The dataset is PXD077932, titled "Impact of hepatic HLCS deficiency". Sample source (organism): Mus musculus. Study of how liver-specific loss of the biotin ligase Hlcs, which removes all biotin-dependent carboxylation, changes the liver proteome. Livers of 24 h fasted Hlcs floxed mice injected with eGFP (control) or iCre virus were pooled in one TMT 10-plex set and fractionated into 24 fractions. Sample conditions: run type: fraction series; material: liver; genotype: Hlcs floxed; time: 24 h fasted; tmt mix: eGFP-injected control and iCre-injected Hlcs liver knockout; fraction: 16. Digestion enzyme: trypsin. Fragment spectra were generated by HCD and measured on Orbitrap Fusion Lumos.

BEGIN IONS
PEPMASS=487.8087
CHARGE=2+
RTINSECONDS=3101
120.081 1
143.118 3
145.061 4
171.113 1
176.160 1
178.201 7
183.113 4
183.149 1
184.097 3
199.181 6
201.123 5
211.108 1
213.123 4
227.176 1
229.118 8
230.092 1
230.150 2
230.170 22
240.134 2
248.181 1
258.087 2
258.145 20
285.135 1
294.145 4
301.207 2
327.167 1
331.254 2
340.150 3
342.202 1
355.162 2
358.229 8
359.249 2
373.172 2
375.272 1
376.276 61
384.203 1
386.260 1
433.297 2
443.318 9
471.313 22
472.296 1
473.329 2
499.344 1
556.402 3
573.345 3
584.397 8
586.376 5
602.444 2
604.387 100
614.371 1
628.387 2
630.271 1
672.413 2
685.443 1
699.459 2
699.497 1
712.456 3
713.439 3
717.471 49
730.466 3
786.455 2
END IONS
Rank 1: SGIIDLK(+229.16)
Conf.: probable
Modifications: a TMT 6/10/11-plex tag on K7; Monoisotopic mass: 973.6011 Da; Matched intensity: 70%; Cleavages seen: 4 of 6; Source protein: Cysteine desulfurase (Nfs1, Q9Z1J3); Position in protein: 183-189; Organism: Mus musculus; Measured neutral mass: 973.603 Da; Order not shown by the fragments: S1-G2, D5-L6
Annotation:
376.276 → y1
604.387 → y3
717.471 → y4
145.061 → b2
258.145 → b3
359.249 → y1-17
586.376 → y3-18
699.459 → y4-18
240.134 → b3-18
230.150 → a3
143.118 → GI-28 internal
171.113 → GI internal
199.181 → II-28 internal
201.123 → ID-28 internal
227.176 → II internal
229.118 → ID internal
342.202 → IID internal
230.170 → intact tag